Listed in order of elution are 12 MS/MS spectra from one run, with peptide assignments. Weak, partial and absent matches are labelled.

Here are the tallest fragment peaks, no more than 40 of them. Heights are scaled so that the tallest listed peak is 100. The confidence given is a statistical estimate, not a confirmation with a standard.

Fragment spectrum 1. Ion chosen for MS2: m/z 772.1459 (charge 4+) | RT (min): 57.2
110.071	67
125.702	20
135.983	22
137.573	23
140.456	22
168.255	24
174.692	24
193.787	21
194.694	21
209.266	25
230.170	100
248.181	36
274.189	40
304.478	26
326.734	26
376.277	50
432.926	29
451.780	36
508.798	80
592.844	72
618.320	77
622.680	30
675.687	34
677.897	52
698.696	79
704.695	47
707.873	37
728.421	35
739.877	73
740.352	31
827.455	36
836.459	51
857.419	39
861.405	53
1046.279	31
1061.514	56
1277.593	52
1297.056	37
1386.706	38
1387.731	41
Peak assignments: y2 +VR (274.189), y6 (618.320), y8 +QN[Deamidated] (861.405), y10 +SL (1061.514), y12 +TD (1277.593), b3(2+) +[TMT6plex]-K[TMT6plex]WE (451.780), b4(2+) +N (508.798), b6(2+) +PA (592.844), b8(2+) +LG (677.897), b9(2+) +T (728.421), b11(2+) +ES (836.459), b14(3+) +HTD (675.687), b15(3+) +S (704.695), b11-H2O(2+) (827.455), Imm-H (110.071), tag ion (230.170)
Assignment: [TMT6plex]-K[TMT6plex]WENPALGTESHTDSLQN[Deamidated]GSAEVR, 0.98
Mods: a TMT 6/10/11-plex tag on the N-terminus, a TMT 6/10/11-plex tag on K1 and deamidation on N18
Theoretical neutral mass: 3084.5518 Da
Stretches of unproven order: K1-E3, P5-A6, L7-G8, E10-S11, T13-D14, Q17-N18, G19-E22, V23-R24

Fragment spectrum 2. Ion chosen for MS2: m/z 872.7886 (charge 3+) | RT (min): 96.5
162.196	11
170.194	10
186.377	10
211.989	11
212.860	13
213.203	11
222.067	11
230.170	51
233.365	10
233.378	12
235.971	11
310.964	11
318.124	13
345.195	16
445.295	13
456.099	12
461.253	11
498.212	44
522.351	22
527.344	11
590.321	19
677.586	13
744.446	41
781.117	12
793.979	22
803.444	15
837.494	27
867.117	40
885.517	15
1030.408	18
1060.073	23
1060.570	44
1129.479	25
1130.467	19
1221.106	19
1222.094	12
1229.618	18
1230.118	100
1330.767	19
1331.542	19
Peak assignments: y3 +YC[Carbamidomethyl]R (498.212), y8 (1030.408), y9 +V (1129.479), y11 +SD (1331.542), b2 +SK[TMT6plex] (445.295), b5(2+) +IQK[TMT6plex] (522.351), b9(2+) (744.446), b10(2+) +V (793.979), b11(2+) +S (837.494), b15(2+) (1060.073), y2-NH3 (318.124), precursor-NH3(3+) (867.117), tag ion (230.170), b15(2+) 13C (1060.570)
Assignment: SK[TMT6plex]IQK[TMT6plex]LESDVSAQMDYC[Carbamidomethyl]R, 0.90
Mods: a TMT 6/10/11-plex tag on K2, a TMT 6/10/11-plex tag on K5 and carbamidomethylation on C17
Theoretical neutral mass: 2615.3453 Da
Stretches of unproven order: S1-K2, I3-K5, L6-E7, S8-D9, A12-D15, Y16-R18

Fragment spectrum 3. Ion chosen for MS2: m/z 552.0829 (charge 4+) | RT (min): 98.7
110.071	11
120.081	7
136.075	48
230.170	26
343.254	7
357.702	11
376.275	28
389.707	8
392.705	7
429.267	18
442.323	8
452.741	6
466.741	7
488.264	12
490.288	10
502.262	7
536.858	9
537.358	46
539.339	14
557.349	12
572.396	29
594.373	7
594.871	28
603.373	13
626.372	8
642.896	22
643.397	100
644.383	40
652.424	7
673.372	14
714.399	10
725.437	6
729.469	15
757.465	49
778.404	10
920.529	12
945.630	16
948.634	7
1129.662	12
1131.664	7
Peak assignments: y1 +K[TMT6plex] (376.275), y3 +PV (572.396), y6(2+) +GSK[TMT6plex] (537.358), y7(2+) +D (594.871), y8(2+) +P (643.397), y8(3+) (429.267), b1 +[TMT6plex]-L (343.254), b2 +V (442.323), b3 +N[Deamidated] (557.349), b4 +S (644.383), b5 +L (757.465), b6 +Y (920.529), b3-H2O (539.339), b4-H2O (626.372), a5 (729.469), PDGSK[TMT6plex] internal (714.399), Imm-Y (136.075), tag ion (230.170)
Assignment: [TMT6plex]-LVN[Deamidated]SLYPDGSK[TMT6plex]PVK[TMT6plex], 0.99
Mods: a TMT 6/10/11-plex tag on the N-terminus, deamidation on N3, a TMT 6/10/11-plex tag on K11 and a TMT 6/10/11-plex tag on K14
Theoretical neutral mass: 2204.3025 Da
Stretches of unproven order: G9-K11, P12-V13

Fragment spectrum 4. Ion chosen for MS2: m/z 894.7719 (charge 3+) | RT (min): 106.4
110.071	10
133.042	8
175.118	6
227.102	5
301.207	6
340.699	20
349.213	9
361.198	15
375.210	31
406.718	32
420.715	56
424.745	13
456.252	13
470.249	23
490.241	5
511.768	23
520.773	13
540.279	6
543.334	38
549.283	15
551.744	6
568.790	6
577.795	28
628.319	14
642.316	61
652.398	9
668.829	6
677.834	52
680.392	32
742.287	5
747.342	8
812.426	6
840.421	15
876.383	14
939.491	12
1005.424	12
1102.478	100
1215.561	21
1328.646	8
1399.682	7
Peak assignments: y1 +R (175.118), y2 +W (361.198), y3 +E (490.241), y5 +QE (747.342), y6 +E (876.383), y7 +E (1005.424), y8 +P (1102.478), y8(2+) (551.744), y9 +L (1215.561), y10 +L (1328.646), y11 +A (1399.682), b1 +[TMT6plex]-A (301.207), b3 +LE (543.334), b4 +H (680.392), b4(2+) (340.699), b5 +C[Carbamidomethyl] (840.421), b5(2+) (420.715), b6 +V (939.491), b6(2+) (470.249), b7(2+) +T (520.773), b8(2+) +G (549.283), b9(2+) +G (577.795), b10(2+) +E (642.316), b11(2+) +A (677.834), b7-H2O(2+) (511.768), b8-H2O(2+) (540.279), b9-H2O(2+) (568.790), b11-H2O(2+) (668.829), a4 (652.398), a5 (812.426), PE internal (227.102), PEEQEE internal (742.287), Imm-H (110.071), Imm-C(cam) (133.042)
Assignment: [TMT6plex]-ALEHC[Carbamidomethyl]VTGGEALLPEEQEEWR, 0.99
Mods: a TMT 6/10/11-plex tag on the N-terminus and carbamidomethylation on C5
Theoretical neutral mass: 2681.2958 Da
Stretches of unproven order: L2-E3, Q17-E18

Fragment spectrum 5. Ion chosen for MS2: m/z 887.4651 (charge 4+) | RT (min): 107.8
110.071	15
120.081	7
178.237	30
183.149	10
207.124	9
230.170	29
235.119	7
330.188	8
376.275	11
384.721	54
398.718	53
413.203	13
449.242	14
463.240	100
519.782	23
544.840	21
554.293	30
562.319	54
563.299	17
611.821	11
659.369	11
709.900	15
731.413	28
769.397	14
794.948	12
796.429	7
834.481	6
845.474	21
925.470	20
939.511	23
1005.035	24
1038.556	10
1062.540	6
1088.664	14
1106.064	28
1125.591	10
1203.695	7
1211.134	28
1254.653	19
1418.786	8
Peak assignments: y1 +K[TMT6plex] (376.275), y4 +PEE (731.413), y5 +K[TMT6plex] (1088.664), y5(2+) (544.840), y6 +D (1203.695), y8 +SQ (1418.786), y8(2+) (709.900), y10(2+) +GL (794.948), y11(2+) +T (845.474), y13(2+) +TS (939.511), y14(2+) +M (1005.035), y15(2+) +D (1062.540), y16(2+) +S (1106.064), y18(2+) +PI (1211.134), y19(2+) +S (1254.653), b3 +[TMT6plex]-QGF (562.319), b4 +P (659.369), b5 +H (796.429), b5(2+) (398.718), b6 +E (925.470), b6(2+) (463.240), b7 +I (1038.556), b7(2+) (519.782), b8 +S (1125.591), b8(2+) (563.299), b9(2+) +P (611.821), b12(2+) +ISD (769.397), b8-H2O(2+) (554.293), PH-CO internal (207.124), PH internal (235.119), PISD internal (413.203), Imm-H (110.071), Imm-F (120.081), tag ion (230.170)
Assignment: [TMT6plex]-QGFPHEISPISDMTSTGLSQDK[TMT6plex]PEEK[TMT6plex] picked at isotope +1, 0.95
Mods: a TMT 6/10/11-plex tag on the N-terminus, a TMT 6/10/11-plex tag on K22 and a TMT 6/10/11-plex tag on K26
Theoretical neutral mass: 3544.8328 Da
Stretches of unproven order: Q1-F3, T14-S15, G17-L18, S19-Q20, P23-E25

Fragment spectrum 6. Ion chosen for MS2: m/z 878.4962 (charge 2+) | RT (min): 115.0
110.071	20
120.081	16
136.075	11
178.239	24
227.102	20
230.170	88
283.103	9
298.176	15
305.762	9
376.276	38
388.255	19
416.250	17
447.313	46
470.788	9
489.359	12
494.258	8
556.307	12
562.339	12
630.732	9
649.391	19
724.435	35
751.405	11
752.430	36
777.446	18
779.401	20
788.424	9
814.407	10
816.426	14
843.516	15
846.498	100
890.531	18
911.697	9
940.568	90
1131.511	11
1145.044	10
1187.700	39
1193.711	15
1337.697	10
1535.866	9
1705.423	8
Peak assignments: y1 +K[TMT6plex] (376.276), y2 +A (447.313), y3 +N[Deamidated] (562.339), y6 +PAI (843.516), y7 +P (940.568), y7(2+) (470.788), y10 +GPV (1193.711), b1 +[TMT6plex]-W (416.250), b5 (816.426), b3-CH4SO (556.307), b5-CH4SO (752.430), a1 (388.255), precursor-CH4SO(2+) (846.498), PPAIN[Deamidated] internal (494.258), tag ion (230.170)
Assignment: [TMT6plex]-WM[Oxidation]GPVPPAIN[Deamidated]AK[TMT6plex], 0.99
Mods: a TMT 6/10/11-plex tag on the N-terminus, oxidation on M2, deamidation on N10 and a TMT 6/10/11-plex tag on K12
Theoretical neutral mass: 1754.9795 Da
Stretches of unproven order: G3-V5, P7-I9

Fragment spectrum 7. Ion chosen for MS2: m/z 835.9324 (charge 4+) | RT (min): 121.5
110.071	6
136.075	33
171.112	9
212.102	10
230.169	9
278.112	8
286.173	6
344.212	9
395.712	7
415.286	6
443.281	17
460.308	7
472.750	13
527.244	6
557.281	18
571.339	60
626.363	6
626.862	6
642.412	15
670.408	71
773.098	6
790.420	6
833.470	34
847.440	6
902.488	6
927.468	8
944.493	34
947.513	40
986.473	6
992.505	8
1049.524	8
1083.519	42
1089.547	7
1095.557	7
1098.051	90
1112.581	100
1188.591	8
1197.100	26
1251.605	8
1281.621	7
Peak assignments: y6 (790.420), y6(2+) (395.712), y7 +G (847.440), y8 +P (944.493), y8(2+) (472.750), y10 +PA (1112.581), y17(2+) (992.505), y18(2+) +N (1049.524), y19(2+) +P (1098.051), y21(2+) +PT (1197.100), b1 +[TMT6plex]-N (344.212), b2 +V (443.281), b3 +Q (571.339), b4 +V (670.408), b5 +Y (833.470), b6 +N (947.513), y8-NH3 (927.468), y10-NH3 (1095.557), y19-NH3(2+) (1089.547), y21-NH3(2+) (1188.591), a2 (415.286), a4 (642.412), NP internal (212.102), YN internal (278.112), PNSLD internal (527.244), DVRW internal (557.281), Imm-Y (136.075), tag ion (230.169)
Assignment: [TMT6plex]-NVQVYNPTPNSLDVRWDPAPGPVQQYR picked at isotope +1, 0.99
Mods: a TMT 6/10/11-plex tag on the N-terminus
Theoretical neutral mass: 3338.6999 Da
Stretches of unproven order: P7-T8, S11-D17, P18-A19, P22-R27

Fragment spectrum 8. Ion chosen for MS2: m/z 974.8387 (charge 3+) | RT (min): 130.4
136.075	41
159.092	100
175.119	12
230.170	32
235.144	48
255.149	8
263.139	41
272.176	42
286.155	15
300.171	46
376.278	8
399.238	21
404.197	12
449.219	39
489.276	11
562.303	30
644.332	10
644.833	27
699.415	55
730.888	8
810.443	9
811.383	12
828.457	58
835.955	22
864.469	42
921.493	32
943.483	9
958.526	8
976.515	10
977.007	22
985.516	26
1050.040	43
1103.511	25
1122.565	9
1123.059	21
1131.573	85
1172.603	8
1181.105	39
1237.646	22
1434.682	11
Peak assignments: y1 +R (175.119), y4 +LSN (489.276), y6 +PI (699.415), y7 +E (828.457), y8 +D (943.483), y9 +C[Carbamidomethyl] (1103.511), y10(2+) +K[TMT6plex] (730.888), y12(2+) +PL (835.955), y13(2+) +G (864.469), y14(2+) +N (921.493), y15(2+) +Q (985.516), y16(2+) +E (1050.040), y17(2+) +Y (1131.573), y18(2+) +V (1181.105), y19(2+) +L (1237.646), b2 +YV (263.139), b3 +W (449.219), b4 +L (562.303), y7-H2O (810.443), y15-H2O(2+) (976.515), y15-NH3(2+) (977.007), y17-H2O(2+) (1122.565), y17-NH3(2+) (1123.059), y18-NH3(2+) (1172.603), a2 (235.144), WL-CO internal (272.176), VW internal (286.155), WL internal (300.171), VWL internal (399.238), Imm-Y (136.075), Imm-W (159.092), tag ion (230.170)
Assignment: YVWLVYEQNGPLK[TMT6plex]C[Carbamidomethyl]DEPILSNR, 0.99
Mods: a TMT 6/10/11-plex tag on K13 and carbamidomethylation on C14
Theoretical neutral mass: 2921.4949 Da
Stretches of unproven order: Y1-V2, P11-L12, P17-I18, L19-N21

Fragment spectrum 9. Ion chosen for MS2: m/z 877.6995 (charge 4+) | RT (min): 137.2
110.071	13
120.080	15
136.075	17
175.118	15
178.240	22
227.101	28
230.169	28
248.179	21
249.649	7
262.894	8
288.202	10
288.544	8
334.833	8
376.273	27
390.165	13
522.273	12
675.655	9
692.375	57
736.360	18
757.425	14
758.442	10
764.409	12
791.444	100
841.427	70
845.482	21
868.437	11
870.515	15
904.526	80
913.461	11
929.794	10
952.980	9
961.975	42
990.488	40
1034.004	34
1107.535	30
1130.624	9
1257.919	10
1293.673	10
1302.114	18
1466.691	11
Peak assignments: y1 +R (175.118), y14(2+) (736.360), y16(2+) +PL (841.427), y18(2+) +GS (913.461), y19(2+) +P (961.975), y20(2+) +G (990.488), y21(2+) +S (1034.004), y22(2+) +F (1107.535), y25(2+) +PEY (1302.114), b2 +[TMT6plex]-YE (522.273), b4 +VA (692.375), b5 +V (791.444), b6 +I (904.526), b8 +PE (1130.624), b9 +Y (1293.673), y19-H2O(2+) (952.980), PE internal (227.101), PEY internal (390.165), Imm-F (120.080), Imm-Y (136.075), tag ion (230.169)
Assignment: [TMT6plex]-YEVAVIPEYFSGPGSPLTGNAATEEVRGNPR picked at isotope +1, 0.90
Mods: a TMT 6/10/11-plex tag on the N-terminus
Theoretical neutral mass: 3505.7681 Da
Stretches of unproven order: Y1-E2, V3-A4, P7-E8, G14-S15, P16-L17, T18-P30

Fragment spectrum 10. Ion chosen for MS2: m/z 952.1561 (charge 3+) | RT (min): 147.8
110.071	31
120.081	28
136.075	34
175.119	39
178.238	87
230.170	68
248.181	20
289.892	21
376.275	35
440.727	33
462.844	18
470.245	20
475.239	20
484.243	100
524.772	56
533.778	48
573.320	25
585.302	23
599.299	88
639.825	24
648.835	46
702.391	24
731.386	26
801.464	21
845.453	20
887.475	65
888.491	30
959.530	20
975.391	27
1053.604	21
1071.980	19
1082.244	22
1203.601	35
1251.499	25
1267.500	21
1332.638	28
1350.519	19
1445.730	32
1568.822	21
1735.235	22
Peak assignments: y1 +R (175.119), y8 (702.391), y9 +V (801.464), y10 +S (888.491), y11 +A (959.530), y13 +DE (1203.601), y14 +E (1332.638), y15 +L (1445.730), b6(2+) (440.727), b7(2+) +S (484.243), b8(2+) +V (533.778), b9(2+) +M (599.299), b10(2+) +V (648.835), b7-H2O(2+) (475.239), b8-H2O(2+) (524.772), b10-H2O(2+) (639.825), Imm-H (110.071), tag ion (230.170)
Assignment: [TMT6plex]-VQNN[Deamidated]GHSVMVLLEDEASVTGGGLAAR, 0.85; [TMT6plex]-VQN[Deamidated]NGHSVMVLLEDEASVTGGGLAAR, 0.10
Mods: a TMT 6/10/11-plex tag on the N-terminus and deamidation on N4
Theoretical neutral mass: 2853.4494 Da
Stretches of unproven order: V1-H6, D14-E15, T19-A25

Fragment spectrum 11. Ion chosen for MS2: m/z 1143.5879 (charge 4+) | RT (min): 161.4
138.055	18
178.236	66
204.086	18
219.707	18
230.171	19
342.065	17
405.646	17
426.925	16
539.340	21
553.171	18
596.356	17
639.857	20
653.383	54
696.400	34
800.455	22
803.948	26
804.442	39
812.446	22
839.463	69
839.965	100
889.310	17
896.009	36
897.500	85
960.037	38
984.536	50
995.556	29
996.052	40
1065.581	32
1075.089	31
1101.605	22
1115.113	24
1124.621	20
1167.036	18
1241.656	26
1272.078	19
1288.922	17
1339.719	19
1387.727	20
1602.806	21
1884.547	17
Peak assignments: y2 +YK[TMT6plex] (539.340), y3 +G (596.356), y4 +G (653.383), y5 +F (800.455), y6 +P (897.500), y7 +S (984.536), y11 (1387.727), b7(2+) (639.857), b8(2+) +L (696.400), b10(2+) +SQ (803.948), b11(2+) +A (839.463), b12(2+) +L (896.009), b13(2+) +Q (960.037), b14(2+) +A (995.556), b16-H2O(2+) (1065.581), b17-H2O(2+) (1115.113), NC[Carbamidomethyl]YD internal (553.171), tag ion (230.171), b10(2+) 13C (804.442), b11(2+) 13C (839.965), b14(2+) 13C (996.052)
Assignment: [TMT6plex]-DLDK[TMT6plex]ANYLSQALQAGTVWVNC[Carbamidomethyl]YDVFGAQSPFGGYK[TMT6plex] picked at isotope +1, 0.85; other, 0.15
Mods: a TMT 6/10/11-plex tag on the N-terminus, a TMT 6/10/11-plex tag on K4, carbamidomethylation on C21 and a TMT 6/10/11-plex tag on K35
Theoretical neutral mass: 4569.3247 Da
Stretches of unproven order: D1-Y7, S9-Q10, G15-V24, F25-Q28, Y34-K35

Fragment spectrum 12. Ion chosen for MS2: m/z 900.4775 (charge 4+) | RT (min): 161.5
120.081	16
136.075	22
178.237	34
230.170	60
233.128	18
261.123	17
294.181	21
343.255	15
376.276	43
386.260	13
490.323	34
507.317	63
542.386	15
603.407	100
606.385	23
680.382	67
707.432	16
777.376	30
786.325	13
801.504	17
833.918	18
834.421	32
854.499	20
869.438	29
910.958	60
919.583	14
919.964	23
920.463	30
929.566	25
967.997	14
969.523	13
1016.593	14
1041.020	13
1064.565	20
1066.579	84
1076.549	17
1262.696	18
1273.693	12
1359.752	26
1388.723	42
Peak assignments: y1 +K[TMT6plex] (376.276), y2 +M (507.317), y3 +V (606.385), y4 +T (707.432), y5 +F (854.499), y6 +D (969.523), y7 +P (1066.579), y9 +PV (1262.696), y10 +P (1359.752), y10(2+) (680.382), b1 +[TMT6plex]-L (343.255), b2 +F (490.323), b3 +L (603.407), b5 +PT (801.504), b6 +Q (929.566), b7 +S (1016.593), b9 +QE (1273.693), b10 +D (1388.723), PY-CO internal (233.128), PY internal (261.123), PPV internal (294.181), Imm-F (120.081), Imm-Y (136.075), tag ion (230.170)
Assignment: [TMT6plex]-LFLPTQSQEDPYLSIYNPPVPDFTVMK[TMT6plex] picked at isotope +1, 0.70; [TMT6plex]-LFLPTQSQEDPYLSIYN[Deamidated]PPVPDFTVMK[TMT6plex], 0.25

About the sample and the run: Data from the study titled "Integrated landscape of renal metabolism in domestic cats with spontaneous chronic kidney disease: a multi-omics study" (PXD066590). Sampled organism(s): Felis catus. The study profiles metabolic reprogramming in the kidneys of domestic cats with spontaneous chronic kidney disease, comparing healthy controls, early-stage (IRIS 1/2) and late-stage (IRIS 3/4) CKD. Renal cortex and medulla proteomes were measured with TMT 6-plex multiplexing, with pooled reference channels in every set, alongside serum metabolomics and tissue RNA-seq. Experimental condition: material: kidney medulla. enzyme=trypsin. Source instrument: Orbitrap Fusion Lumos.